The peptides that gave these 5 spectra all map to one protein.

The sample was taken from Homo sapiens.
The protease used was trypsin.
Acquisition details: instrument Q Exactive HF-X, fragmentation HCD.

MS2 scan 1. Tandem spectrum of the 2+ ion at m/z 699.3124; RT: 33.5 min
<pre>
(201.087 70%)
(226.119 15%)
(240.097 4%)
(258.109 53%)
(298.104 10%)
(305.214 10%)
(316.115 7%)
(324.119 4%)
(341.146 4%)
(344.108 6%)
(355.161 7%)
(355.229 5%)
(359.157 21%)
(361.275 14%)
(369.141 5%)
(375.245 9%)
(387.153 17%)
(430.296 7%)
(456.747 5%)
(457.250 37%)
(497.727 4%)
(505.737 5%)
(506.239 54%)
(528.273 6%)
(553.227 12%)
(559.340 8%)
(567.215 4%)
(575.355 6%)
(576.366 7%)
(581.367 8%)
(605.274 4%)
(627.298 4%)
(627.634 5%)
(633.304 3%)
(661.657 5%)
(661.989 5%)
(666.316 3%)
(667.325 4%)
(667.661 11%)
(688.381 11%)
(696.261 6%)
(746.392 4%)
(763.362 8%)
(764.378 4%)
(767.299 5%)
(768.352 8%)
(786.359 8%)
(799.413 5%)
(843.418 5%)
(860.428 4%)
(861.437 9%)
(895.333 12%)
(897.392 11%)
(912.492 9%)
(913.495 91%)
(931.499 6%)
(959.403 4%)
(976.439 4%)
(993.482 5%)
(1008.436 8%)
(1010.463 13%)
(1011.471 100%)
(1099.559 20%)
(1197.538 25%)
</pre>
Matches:
  AEGEPQEES(ph)PLK(+4) [firm, 99%]
Interpreted peaks:
201.087,b(2)
226.119,internal PQ
240.097,b(3)-H2O
258.109,b(3)
298.104,internal EGE-H2O
316.115,internal EGE
355.161,internal EPQ
359.157,a(4)
361.275,y(3)
369.141,b(4)-H2O
387.153,b(4)
430.296,y(4)-H3PO4
457.250,y(8)-H3PO4²⁺
497.727,y(8)-NH3²⁺
506.239,y(8)²⁺
528.273,y(4)
559.340,y(5)-H3PO4
688.381,y(6)-H3PO4
768.352,y(6)-H2O
786.359,y(6)
897.392,y(7)-NH3
913.495,y(8)-H3PO4
1011.471,y(8)
1099.559,y(10)-H3PO4
1197.538,y(10)

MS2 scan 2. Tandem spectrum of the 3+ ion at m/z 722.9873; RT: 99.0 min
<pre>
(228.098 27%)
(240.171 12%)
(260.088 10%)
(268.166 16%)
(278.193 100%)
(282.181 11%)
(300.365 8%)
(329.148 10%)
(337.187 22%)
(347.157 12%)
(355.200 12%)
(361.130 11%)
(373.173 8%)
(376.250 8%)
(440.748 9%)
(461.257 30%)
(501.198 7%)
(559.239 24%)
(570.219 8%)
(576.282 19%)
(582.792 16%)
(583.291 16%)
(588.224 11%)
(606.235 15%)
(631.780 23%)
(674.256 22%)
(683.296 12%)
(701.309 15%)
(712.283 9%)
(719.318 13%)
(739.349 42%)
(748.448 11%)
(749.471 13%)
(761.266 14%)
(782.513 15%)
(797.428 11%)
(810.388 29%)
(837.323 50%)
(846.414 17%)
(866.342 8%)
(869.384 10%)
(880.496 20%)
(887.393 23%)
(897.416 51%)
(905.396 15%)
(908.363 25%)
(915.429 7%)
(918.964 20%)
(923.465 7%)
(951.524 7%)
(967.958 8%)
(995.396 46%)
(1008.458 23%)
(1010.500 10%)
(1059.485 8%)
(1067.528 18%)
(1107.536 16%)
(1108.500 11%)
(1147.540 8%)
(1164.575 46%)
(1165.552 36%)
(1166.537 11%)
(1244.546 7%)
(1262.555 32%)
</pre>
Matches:
  SSATSGDIWPGLSAYDNS(ph)PR(+6) [firm, 99%]
Interpreted peaks:
228.098,b(3)-H2O
260.088,internal SGD
268.166,internal PGL
278.193,y(2)
329.148,b(4)-H2O
347.157,b(4)
355.200,internal PGLS
373.173,internal SGDI
461.257,y(4)-H3PO4
559.239,y(4)
576.282,y(5)-H3PO4
582.792,y(11)-H3PO4²⁺
583.291,y(11)-H3PO4²⁺ iso1
588.224,b(7)-H2O
606.235,b(7)
631.780,y(11)²⁺
674.256,y(5)
701.309,b(8)-H2O
719.318,b(8)
739.349,y(6)-H3PO4
810.388,y(7)-H3PO4
837.323,y(6)
887.393,b(9)-H2O
897.416,y(8)-H3PO4
905.396,b(9)
908.363,y(7)
995.396,y(8)
1010.500,y(9)-H3PO4
1059.485,b(11)
1067.528,y(10)-H3PO4
1164.575,y(11)-H3PO4
1244.546,y(11)-H2O
1262.555,y(11)

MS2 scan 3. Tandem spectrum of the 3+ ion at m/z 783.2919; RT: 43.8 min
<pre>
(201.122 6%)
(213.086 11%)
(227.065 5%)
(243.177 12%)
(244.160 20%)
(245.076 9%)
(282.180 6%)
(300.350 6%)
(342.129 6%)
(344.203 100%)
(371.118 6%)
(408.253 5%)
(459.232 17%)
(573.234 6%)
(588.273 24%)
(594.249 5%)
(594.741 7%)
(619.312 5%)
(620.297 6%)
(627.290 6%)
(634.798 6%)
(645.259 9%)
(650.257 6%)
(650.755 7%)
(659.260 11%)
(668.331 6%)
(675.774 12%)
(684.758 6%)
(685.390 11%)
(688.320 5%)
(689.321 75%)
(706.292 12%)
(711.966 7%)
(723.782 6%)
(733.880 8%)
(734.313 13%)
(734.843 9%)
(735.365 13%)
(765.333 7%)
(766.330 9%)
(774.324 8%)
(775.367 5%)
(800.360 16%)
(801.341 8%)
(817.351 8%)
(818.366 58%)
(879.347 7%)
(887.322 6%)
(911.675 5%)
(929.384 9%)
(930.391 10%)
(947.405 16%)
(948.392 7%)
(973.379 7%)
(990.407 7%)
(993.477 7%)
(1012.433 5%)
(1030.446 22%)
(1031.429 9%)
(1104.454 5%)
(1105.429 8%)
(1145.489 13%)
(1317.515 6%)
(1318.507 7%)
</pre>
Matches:
  QK(+4)FNDS(ph)EGDDT(ph)EETEDYR(+6) [firm, 99%]
Interpreted peaks:
227.065,internal ED-H2O
243.177,b(2)-H2O
244.160,b(2)-NH3
245.076,internal ED
344.203,y(2)
408.253,b(3)
459.232,y(3)
573.234,y(9)-H3PO4²⁺
588.273,y(4)
619.312,b(5)-H2O
620.297,b(5)-NH3
659.260,y(11)-H3PO4²⁺
689.321,y(5)
723.782,y(12)-H3PO4²⁺
800.360,y(6)-H2O
801.341,y(6)-NH3
818.366,y(6)
929.384,y(7)-H2O
930.391,y(7)-NH3
947.405,y(7)
1030.446,y(8)-H3PO4
1105.429,b(9)
1317.515,y(11)-H3PO4
1318.507,y(11)-H3PO4 iso1

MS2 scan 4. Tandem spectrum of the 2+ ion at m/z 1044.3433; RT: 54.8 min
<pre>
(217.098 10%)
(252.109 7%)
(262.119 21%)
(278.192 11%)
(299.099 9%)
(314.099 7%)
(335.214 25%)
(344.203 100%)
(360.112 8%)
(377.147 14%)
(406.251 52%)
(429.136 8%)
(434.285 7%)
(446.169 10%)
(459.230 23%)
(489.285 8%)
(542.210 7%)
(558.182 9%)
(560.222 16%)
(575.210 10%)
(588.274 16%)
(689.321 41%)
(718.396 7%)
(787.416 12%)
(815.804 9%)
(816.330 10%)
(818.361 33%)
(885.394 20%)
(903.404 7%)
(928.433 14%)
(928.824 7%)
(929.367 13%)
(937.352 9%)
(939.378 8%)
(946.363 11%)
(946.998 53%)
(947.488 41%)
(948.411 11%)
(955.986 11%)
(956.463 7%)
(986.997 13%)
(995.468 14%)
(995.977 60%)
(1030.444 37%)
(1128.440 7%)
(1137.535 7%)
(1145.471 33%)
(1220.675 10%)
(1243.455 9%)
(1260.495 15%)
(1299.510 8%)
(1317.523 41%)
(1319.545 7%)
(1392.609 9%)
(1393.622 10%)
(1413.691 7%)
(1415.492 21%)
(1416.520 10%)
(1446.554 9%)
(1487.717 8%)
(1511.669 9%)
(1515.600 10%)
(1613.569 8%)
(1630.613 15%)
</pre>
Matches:
  FNDS(ph)EGDDT(ph)EETEDYR(+6) [firm, 99%]
Interpreted peaks:
262.119,b(2)
344.203,y(2)
377.147,b(3)
446.169,b(4)-H3PO4
459.230,y(3)
575.210,b(5)-H3PO4
588.274,y(4)
689.321,y(5)
818.361,y(6)
1030.444,y(8)-H3PO4
1145.471,y(9)-H3PO4
1243.455,y(9)
1260.495,y(10)-H3PO4
1317.523,y(11)-H3PO4
1415.492,y(11)
1446.554,y(12)-H3PO4
1613.569,y(13)-H3PO4

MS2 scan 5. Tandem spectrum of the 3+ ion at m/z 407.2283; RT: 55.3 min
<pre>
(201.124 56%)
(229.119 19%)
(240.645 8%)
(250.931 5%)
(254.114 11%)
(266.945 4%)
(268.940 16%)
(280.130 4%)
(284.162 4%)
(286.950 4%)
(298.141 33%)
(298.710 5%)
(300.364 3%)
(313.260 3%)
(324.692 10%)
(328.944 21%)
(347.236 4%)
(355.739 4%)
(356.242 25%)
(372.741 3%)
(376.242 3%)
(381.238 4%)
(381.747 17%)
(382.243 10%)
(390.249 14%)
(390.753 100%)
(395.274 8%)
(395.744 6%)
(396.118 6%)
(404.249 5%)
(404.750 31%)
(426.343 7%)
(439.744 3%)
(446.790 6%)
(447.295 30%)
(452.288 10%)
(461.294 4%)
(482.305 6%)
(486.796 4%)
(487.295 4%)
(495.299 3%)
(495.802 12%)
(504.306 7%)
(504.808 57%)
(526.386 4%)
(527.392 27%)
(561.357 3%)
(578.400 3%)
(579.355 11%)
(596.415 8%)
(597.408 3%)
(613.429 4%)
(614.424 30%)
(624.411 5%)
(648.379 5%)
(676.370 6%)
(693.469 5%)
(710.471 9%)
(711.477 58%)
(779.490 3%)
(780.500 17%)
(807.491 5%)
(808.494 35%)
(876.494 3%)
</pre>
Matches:
  IDIS(ph)PSTLR(+6)K(+4) [firm, 99%]
Interpreted peaks:
201.124,a(2)
229.119,b(2)
298.710,y(5)-H2O²⁺
313.260,y(2)
347.236,y(6)-H2O²⁺
356.242,y(6)²⁺
390.753,y(7)-H3PO4²⁺
396.118,internal DIS(ph)
426.343,y(3)
439.744,y(7)²⁺
447.295,y(8)-H3PO4²⁺
504.808,y(9)-H3PO4²⁺
527.392,y(4)
596.415,y(5)-H2O
614.424,y(5)
693.469,y(6)-H2O
711.477,y(6)
780.500,y(7)-H3PO4

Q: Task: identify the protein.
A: Bcl-2-associated transcription factor 1 (BCLAF1, Q9NYF8).

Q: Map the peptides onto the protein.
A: AEGEPQEESPLK (169-180), SSATSGDIWPGLSAYDNSPR (205-224), QKFNDSEGDDTEETEDYR (392-409), FNDSEGDDTEETEDYR (394-409), IDISPSTLRK (655-664).

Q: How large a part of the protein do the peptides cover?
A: Of the 920 residues in the protein, the peptides cover 60, or 7%.